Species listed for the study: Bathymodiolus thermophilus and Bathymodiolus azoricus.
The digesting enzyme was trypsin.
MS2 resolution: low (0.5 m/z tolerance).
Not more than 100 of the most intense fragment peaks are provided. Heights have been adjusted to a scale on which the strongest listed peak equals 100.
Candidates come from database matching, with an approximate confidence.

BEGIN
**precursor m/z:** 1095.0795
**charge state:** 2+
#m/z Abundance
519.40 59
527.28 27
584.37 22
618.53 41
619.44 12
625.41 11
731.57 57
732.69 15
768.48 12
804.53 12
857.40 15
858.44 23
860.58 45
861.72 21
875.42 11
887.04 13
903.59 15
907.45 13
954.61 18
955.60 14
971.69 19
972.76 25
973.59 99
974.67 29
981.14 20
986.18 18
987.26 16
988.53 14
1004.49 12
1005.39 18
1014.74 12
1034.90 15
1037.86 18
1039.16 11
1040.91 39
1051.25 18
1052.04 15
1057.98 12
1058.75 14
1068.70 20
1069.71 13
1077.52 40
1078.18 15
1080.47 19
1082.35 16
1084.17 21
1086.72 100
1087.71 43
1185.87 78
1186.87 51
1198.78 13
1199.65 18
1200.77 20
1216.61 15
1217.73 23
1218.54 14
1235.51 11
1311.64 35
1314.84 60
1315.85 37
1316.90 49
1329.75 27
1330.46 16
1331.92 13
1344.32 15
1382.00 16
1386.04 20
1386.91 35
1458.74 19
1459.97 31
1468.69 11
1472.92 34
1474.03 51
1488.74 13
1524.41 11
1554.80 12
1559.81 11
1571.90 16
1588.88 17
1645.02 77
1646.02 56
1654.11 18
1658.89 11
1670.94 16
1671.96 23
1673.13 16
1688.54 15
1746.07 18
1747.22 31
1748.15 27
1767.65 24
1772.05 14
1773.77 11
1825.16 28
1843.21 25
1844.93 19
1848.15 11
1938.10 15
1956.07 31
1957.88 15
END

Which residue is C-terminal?
Lysine (K).

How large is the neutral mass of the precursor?
2188.144 Da, from (m/z − 1.00728) × 2.

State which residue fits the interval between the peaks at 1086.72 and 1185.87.
Here the gap is 99.15, a match for valine (V) with its residue mass of 99.07.

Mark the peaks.
519.40: y5+ | 618.53: y6+ +V | 731.57: y7+ +L | 860.58: y8+ +E | 973.59: y9+ +I | 1086.72: y10+ +I | 1185.87: y11+ +V | 1314.84: y12+ +E | 1386.04: y13+ +A | 1472.92: y14+ +S | 1645.02: y16+ +GD | 1746.07: y17+ +T | 981.14: y19++ +NT | 1037.86: y20++ +L | 804.53: b8+ | 875.42: b9+ +A | 1004.49: b10+ +E | 1216.61: b12+ +VI | 1329.75: b13+ +I | 1458.74: b14+ +E | 1571.90: b15+ +L | 1670.94: b16+ +V | 1772.05: b17+ +T | 1956.07: b19+ +AI | 1068.70: y10-H2O+ | 527.28: b5-H2O+ | 584.37: b6-H2O+ | 857.40: b9-H2O+ | 858.44: b9-NH3+ | 1199.65: b12-NH3+ | 1554.80: b15-NH3+ | 1938.10: b19-H2O+ | 619.44: y6+ isotope | 732.69: y7+ isotope | 861.72: y8+ isotope | 974.67: y9+ isotope | 1087.71: y10+ isotope | 1186.87: y11+ isotope | 1315.85: y12+ isotope | 1646.02: y16+ isotope

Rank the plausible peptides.
1. DLNTTGDSAEVIIELVTAISK (99%)

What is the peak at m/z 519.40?
The peak at m/z 519.40 comes from y5+, that is, the last 5 residues (TAISK), charge 1+.

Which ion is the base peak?
That peak, m/z 1086.72, is y10+: the last 10 residues (IIELVTAISK), charge 1+.

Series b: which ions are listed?
b8, b9, b10, b12, b13, b14, b15, b16, b17 and b19.

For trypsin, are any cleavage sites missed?
The peptide contains none.